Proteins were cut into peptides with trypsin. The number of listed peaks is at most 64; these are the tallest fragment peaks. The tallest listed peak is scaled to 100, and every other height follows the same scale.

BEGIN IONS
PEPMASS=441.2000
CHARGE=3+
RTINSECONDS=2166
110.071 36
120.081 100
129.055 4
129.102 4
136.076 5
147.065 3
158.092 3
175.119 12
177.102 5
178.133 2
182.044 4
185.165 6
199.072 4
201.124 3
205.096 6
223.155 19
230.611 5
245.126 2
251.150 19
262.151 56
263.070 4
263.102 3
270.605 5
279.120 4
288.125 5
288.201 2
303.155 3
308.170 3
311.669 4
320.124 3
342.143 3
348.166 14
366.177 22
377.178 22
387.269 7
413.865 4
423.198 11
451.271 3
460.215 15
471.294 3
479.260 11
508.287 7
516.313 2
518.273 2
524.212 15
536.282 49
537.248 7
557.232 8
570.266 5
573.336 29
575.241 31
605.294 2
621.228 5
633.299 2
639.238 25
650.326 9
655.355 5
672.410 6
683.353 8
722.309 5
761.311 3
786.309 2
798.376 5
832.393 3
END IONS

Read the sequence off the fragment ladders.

Precursor (3+) at m/z 441.2000: neutral mass 1320.578 Da.

Reading the y ions from the C-terminus, with water plus a proton (19.018) as the start:
y1 175.119: +156.101 = R
y2 262.151: +87.032 = S
y3 377.178: +115.027 = D
y4 524.212: +147.034 = M(+15.99)
y5 639.238: +115.026 = D
y6 786.309: +147.071 = F
Taking the last y ion from MH+ leaves 535.28 = a stretch of undetermined residues

b series, N-terminal residue first, counted from a proton (1.007):
b2 251.150: +250.143 = a gap consistent with H + L/I
b3 366.177: +115.027 = D
b4 479.260: +113.083 = L/I
b5 536.282: +57.022 = G
b6 683.353: +147.071 = F
b7 798.376: +115.023 = D

Result: [250.143]DLGFDM[Oxidation]DSR, incomplete where a mass is shown. Any L could be I.

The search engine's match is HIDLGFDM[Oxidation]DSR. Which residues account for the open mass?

250.143 Da is HI, whose residues add up to 250.143.
Calculated mass 1320.577 Da; observed 1320.578 Da.

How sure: 0.99
Ion assignments: 120.081 = Imm-F, 262.151 = y2, 536.282 = b5, 110.071 = Imm-H, 575.241 = y5-CH4SO, 639.238 = y5, 377.178 = y3, 366.177 = b3, 223.155 = a2, 251.150 = b2, 524.212 = y4, 460.215 = y4-CH4SO, 348.166 = b3-H2O, 175.119 = y1, 479.260 = b4, 683.353 = b6, 508.287 = a5, 205.096 = GF internal, 798.376 = b7, 177.102 = GF-CO internal, 621.228 = y5-H2O, 288.125 = y5-CH4SO++, 655.355 = a6, 722.309 = y6-CH4SO, 263.070 = DM[Oxidation] internal, 320.124 = y5++, 158.092 = y1-NH3, 263.102 = FD internal, 518.273 = b5-H2O, 786.309 = y6, 245.126 = y2-NH3
Probable co-eluting peptide: VGHDQLVGEVIR (3+), giving 288.201 = y2, 387.269 = y3, 516.313 = y4, 573.336 = y5, 650.326 = b6